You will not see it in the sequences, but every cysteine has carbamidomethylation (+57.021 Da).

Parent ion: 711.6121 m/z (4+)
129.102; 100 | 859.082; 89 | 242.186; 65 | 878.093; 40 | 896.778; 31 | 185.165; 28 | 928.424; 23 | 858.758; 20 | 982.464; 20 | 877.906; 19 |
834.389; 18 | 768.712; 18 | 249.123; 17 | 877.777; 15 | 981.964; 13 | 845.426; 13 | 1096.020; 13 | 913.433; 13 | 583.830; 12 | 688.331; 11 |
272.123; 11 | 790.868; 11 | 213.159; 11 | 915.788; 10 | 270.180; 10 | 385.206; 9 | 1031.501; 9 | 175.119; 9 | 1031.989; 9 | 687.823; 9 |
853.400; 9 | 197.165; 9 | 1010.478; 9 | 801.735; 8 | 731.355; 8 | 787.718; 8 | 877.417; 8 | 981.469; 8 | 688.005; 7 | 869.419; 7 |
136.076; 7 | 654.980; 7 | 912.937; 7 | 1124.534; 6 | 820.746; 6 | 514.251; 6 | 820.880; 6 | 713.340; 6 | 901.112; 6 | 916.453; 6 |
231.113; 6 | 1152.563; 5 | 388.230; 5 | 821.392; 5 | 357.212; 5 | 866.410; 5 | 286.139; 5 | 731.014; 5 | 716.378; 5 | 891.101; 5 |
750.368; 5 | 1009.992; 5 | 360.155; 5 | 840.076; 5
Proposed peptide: no confident match
Observed mass: 2842.419 Da

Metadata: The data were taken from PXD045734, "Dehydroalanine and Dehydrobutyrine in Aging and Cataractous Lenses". The material is from Homo sapiens. Recorded for this sample: material: lens fiber cells; extract: urea-insoluble fraction; lens region: cortex. Digested with trypsin. MS instrument: Q Exactive | fragmentation: HCD.